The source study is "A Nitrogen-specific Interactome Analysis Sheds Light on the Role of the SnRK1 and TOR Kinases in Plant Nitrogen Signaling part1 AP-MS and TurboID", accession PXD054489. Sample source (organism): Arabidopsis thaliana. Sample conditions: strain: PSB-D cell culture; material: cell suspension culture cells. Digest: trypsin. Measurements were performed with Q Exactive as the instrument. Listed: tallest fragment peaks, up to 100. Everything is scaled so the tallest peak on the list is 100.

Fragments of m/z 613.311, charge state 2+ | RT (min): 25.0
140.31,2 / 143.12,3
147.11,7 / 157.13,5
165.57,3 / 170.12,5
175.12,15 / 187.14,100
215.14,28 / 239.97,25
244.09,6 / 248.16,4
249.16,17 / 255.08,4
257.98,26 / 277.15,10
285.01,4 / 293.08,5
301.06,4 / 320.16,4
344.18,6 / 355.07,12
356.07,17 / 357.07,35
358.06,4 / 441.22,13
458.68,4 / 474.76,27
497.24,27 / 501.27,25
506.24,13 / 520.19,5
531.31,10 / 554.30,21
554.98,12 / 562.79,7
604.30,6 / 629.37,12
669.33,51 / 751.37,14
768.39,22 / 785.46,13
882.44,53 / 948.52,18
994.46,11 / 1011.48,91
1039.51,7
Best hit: TLENVDLHER (99%)
Theoretical neutral mass: 1224.6099 Da
Share of listed intensity explained: 59%
Bonds covered: 8 of 9
Observed mass: 1224.607 Da
Order not shown by the fragments: H8-E9
Fragment assignments: 175.12 is y1 | 441.22 is y3 | 554.30 is y4 | 669.33 is y5 | 768.39 is y6 | 882.44 is y7 | 1011.48 is y8 | 506.24 is y8++ | 562.79 is y9++ | 215.14 is b2 | 344.18 is b3 | 751.37 is y6-NH3 | 994.46 is y8-NH3 | 497.24 is y8-H2O++ | 187.14 is a2 | 604.30 is parent-H2O++ | 244.09 is EN internal